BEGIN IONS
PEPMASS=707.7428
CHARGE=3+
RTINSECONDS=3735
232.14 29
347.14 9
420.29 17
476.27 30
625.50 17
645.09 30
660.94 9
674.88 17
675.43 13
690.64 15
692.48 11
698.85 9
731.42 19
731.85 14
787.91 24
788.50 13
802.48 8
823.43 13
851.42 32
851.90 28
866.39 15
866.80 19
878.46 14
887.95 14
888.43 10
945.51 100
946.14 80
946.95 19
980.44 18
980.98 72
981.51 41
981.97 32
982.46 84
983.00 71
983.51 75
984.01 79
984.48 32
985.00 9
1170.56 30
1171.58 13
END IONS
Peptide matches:
1) [+304.2071]-DVK[+304.2071]PSNVLIAEDGR, probability 0.99
Mods: a TMTpro tag on the N-terminus and a TMTpro tag on K3; Share of listed intensity explained: 31%; Bonds covered: 9 of 13; Residues the ladder does not order: V2-K3, P4-N6, G13-R14
Identified fragments: 232.14 (y2); 347.14 (y3); 420.29 (b1); 476.27 (y4); 625.50 (b6++); 674.88 (b7++); 731.42 (b8++); 787.91 (b9++); 823.43 (b10++); 851.42 (y13++); 887.95 (b11++); 945.51 (b12++); 1170.56 (y11); 1171.58 (y11 isotope)

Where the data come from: The sample was prepared from Streptomyces formicae. Digestion: trypsin. Spectra from Orbitrap Eclipse, fragmentation method CID. Low-resolution MS/MS; allow 0.5 m/z on fragment masses.